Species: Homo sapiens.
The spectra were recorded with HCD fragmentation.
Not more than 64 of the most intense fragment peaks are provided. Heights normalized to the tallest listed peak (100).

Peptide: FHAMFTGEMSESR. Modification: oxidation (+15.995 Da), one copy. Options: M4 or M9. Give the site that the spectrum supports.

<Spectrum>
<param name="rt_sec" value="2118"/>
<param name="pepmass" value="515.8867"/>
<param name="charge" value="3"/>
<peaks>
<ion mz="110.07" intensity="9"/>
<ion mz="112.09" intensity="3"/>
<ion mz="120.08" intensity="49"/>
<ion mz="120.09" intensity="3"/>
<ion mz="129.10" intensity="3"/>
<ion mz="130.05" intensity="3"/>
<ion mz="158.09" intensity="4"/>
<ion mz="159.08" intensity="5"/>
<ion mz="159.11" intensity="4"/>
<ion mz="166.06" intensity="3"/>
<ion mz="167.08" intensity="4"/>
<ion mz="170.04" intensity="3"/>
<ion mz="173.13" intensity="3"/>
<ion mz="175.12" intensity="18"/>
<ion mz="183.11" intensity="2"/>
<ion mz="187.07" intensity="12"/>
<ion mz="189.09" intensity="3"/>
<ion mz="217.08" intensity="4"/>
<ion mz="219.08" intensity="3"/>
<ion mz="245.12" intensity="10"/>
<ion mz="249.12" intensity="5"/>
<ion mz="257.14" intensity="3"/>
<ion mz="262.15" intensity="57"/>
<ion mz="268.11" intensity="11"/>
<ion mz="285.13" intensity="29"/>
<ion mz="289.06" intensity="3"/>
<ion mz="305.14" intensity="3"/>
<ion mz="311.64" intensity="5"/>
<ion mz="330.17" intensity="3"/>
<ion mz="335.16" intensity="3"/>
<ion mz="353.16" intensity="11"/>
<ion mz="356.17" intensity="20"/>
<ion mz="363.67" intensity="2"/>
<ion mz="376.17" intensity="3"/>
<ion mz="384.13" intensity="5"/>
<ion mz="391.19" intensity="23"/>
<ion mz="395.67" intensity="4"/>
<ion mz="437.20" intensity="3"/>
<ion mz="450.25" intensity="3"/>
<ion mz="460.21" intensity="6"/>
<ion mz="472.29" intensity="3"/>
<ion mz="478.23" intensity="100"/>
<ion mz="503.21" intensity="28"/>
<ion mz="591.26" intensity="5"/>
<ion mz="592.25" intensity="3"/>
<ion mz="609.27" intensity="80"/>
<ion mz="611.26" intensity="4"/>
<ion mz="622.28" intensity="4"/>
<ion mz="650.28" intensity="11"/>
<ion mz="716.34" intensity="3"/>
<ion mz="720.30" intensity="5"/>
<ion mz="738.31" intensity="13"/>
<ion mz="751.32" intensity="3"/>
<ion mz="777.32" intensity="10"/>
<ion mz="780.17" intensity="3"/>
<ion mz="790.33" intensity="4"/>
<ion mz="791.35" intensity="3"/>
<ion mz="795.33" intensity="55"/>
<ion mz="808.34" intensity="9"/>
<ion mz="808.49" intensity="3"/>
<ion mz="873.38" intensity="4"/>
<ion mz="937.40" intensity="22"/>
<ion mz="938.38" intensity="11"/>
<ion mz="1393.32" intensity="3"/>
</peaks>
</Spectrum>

Position of the modification: M4. Written out: FHAM[+15.9949]FTGEMSESR. Fits M4, not M9: b4 at 503.21, y5 at 609.27 and y7 at 795.33.

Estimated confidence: 99%
Fragment assignments:
m/z 478.23: y4
m/z 609.27: y5
m/z 262.15: y2
m/z 795.33: y7
m/z 120.08: F immonium
m/z 285.13: b2
m/z 503.21: b4
m/z 391.19: y3
m/z 356.17: b3
m/z 175.12: y1
m/z 738.31: y6
m/z 187.07: int. GE
m/z 650.28: b5
m/z 777.32: y7-18
m/z 245.12: y2-17
m/z 110.07: H immonium
m/z 808.34: b7
m/z 460.21: y4-18
m/z 591.26: y5-18
m/z 720.30: y6-18
m/z 159.08: int. TG
m/z 249.12: int. FT
m/z 790.33: b7-18
m/z 395.67: b7-18(2+)
m/z 622.28: a5
m/z 158.09: y1-17
m/z 217.08: int. SE
m/z 376.17: b6(2+)
m/z 305.14: y5(2+)
m/z 751.32: b6
m/z 189.09: int. SE-28
m/z 219.08: int. AM[+15.9949]
m/z 257.14: a2
m/z 112.09: R-17 immonium